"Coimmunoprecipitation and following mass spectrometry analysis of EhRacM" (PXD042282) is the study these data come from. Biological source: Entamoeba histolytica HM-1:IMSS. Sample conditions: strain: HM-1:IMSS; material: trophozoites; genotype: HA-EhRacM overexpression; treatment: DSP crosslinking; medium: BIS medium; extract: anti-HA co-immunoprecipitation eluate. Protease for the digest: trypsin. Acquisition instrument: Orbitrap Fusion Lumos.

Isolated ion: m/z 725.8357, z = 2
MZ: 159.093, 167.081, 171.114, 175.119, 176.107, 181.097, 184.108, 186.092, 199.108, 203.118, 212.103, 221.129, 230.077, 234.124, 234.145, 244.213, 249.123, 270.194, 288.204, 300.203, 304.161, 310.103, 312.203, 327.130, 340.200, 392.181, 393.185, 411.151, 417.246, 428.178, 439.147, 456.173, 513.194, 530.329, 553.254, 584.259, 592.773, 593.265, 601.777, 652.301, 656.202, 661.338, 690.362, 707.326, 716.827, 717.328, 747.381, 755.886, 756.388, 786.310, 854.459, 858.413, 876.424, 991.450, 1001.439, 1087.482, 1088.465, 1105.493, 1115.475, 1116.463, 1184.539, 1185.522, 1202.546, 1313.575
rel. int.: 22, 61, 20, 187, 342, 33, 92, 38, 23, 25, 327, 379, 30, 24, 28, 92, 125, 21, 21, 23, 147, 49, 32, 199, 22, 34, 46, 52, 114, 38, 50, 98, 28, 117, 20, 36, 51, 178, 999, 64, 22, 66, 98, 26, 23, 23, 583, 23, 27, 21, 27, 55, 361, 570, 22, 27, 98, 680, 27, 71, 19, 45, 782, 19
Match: FTPNDEGC[Carbamidomethyl]LIER (prob. 0.99)
Modifications: carbamidomethylation on C8
Formula: C61H95N17O22S
Monoisotopic mass: 1449.6558 Da
Precursor error: +0.7 ppm
Share of listed intensity explained: 83%
Bond coverage: 11 of 11
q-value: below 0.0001
Organism: Entamoeba histolytica
Stretches of unproven order: none
Peak labels: 171.114 (int(TP-28)), 175.119 (y1), 181.097 (int(TP-18)), 184.108 (int(PN-28)), 199.108 (int(TP)), 212.103 (int(PN)), 221.129 (a2), 230.077 (int(ND)), 249.123 (b2), 304.161 (y2), 327.130 (int(PND)), 417.246 (y3), 428.178 (int(TPND)), 456.173 (int(PNDE)), 513.194 (int(PNDEG)), 530.329 (y4), 553.254 (y9^2+), 592.773 (y10-18^2+), 593.265 (y10-17^2+), 601.777 (y10^2+), 652.301 (y11^2+), 690.362 (y5), 716.827 (p-18^2+), 717.328 (p-17^2+), 747.381 (y6), 858.413 (y7-18), 876.424 (y7), 991.450 (y8), 1087.482 (y9-18), 1088.465 (y9-17), 1105.493 (y9), 1184.539 (y10-18), 1185.522 (y10-17), 1202.546 (y10)